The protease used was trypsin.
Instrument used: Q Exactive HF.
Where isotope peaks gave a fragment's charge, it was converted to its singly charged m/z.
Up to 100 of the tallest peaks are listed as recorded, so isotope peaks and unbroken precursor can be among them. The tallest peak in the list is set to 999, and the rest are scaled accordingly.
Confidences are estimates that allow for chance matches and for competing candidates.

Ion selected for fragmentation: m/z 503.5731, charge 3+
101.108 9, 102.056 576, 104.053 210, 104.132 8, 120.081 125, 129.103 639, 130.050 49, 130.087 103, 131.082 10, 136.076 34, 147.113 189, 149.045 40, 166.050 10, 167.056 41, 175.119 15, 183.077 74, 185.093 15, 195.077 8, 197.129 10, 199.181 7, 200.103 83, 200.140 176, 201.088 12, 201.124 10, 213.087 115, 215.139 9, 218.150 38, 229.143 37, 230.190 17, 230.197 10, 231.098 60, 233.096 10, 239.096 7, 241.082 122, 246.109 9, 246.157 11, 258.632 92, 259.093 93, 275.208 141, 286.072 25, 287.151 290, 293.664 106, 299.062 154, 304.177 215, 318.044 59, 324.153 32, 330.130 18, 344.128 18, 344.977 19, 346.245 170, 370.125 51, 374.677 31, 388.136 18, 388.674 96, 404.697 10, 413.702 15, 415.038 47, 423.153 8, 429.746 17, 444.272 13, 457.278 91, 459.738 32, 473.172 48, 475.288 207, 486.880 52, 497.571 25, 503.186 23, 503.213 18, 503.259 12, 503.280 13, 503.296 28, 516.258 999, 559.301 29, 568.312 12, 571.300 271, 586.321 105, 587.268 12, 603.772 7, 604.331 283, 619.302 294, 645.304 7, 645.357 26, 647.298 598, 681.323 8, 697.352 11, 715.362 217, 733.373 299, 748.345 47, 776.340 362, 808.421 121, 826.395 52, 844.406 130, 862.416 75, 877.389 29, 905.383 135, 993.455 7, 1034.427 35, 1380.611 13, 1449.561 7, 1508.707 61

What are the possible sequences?
FRPDMEEEEAKK
Match confidence: very strong, 99%

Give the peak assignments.
y1+: 147.113
y2+: 275.208
y3+: 346.245
y4+: 475.288
y5+: 604.331
y6+: 733.373
y7+: 862.416
y8+: 993.455
y11++: 681.323
b2+: 304.177
b4+: 516.258
b4++: 258.632
b5+: 647.298
b5++: 324.153
b6+: 776.340
b6++: 388.674
b7+: 905.383
b8+: 1034.427
y1-H2O+: 129.103
y1-NH3+: 130.087
y4-H2O+: 457.278
y4-H2O++: 229.143
y5-H2O+: 586.321
y5-H2O++: 293.664
y6-H2O+: 715.362
y7-H2O+: 844.406
b2-NH3+: 287.151
a5+: 619.302
a6+: 748.345
a7+: 877.389
precursor-H2O+++: 497.571
precursor+: 1508.707
internal EA-H2O: 183.077
internal PD-CO: 185.093
internal AK: 200.140
internal EA: 201.088
internal PD: 213.087
internal EE-CO: 231.098
internal EE-H2O: 241.082
internal EE: 259.093
internal EEA: 330.130
internal PDM: 344.128
internal EEE-H2O: 370.125
internal EEE: 388.136
internal PDME: 473.172
immonium K: 101.108
immonium E: 102.056
immonium M: 104.053
immonium F: 120.081

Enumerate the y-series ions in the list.
y1, y2, y3, y4, y5, y6, y7, y8 and y11.